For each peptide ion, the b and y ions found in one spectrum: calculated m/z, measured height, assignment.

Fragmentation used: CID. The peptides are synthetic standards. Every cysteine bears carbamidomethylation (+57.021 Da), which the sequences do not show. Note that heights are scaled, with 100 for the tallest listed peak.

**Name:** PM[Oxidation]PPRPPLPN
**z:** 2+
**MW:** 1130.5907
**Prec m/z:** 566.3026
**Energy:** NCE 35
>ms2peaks
230.114 | 4 y2
245.095 | 35 b2
444.259 | 17 y8++
451.749 | 2 b8++
500.276 | 6 b9++
517.776 | 4 y9++
537.303 | 4 y5
595.302 | 2 b5
790.457 | 3 y7
887.510 | 100 y8
902.492 | 7 b8

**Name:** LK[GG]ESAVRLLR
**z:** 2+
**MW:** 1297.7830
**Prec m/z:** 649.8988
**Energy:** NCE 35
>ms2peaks
288.203 | 15 y2
322.174 | 1 b5++
328.732 | 8 y5++
356.229 | 25 b2
364.250 | 3 y6++
371.708 | 36 b6++
401.287 | 29 y3
407.767 | 45 y7++
472.288 | 22 y8++
485.272 | 48 b3
506.301 | 29 b8++
557.388 | 13 y4
562.843 | 31 b9++
572.304 | 51 b4
593.357 | 100 y9++
643.341 | 9 b5
727.494 | 8 y6
742.409 | 7 b6
814.526 | 22 y7
898.510 | 10 b7
943.568 | 26 y8
1011.595 | 10 b8
1124.679 | 69 b9
1185.706 | 2 y9

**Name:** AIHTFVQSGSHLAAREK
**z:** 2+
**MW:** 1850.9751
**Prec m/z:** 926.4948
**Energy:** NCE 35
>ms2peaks
322.187 | 13 b3
423.235 | 9 b4
432.257 | 6 y3
484.767 | 5 y9++
503.294 | 12 y4
570.303 | 14 b5
574.331 | 28 y5
583.291 | 2 b11++
669.372 | 30 b6
675.352 | 2 b13++
687.415 | 19 y6
710.870 | 2 b14++
715.381 | 8 y13++
765.905 | 14 y14++
788.921 | 19 b15++
797.430 | 24 b7
824.474 | 21 y7
834.434 | 100 y15++
853.442 | 77 b16++
884.462 | 12 b8
890.976 | 13 y16++
911.506 | 12 y8
941.484 | 6 b9
968.527 | 20 y9
1028.516 | 6 b10
1055.559 | 47 y10
1165.575 | 19 b11
1183.618 | 53 y11
1278.659 | 26 b12
1282.686 | 47 y12
1349.696 | 14 b13
1420.733 | 12 b14
1429.755 | 40 y13
1530.802 | 22 y14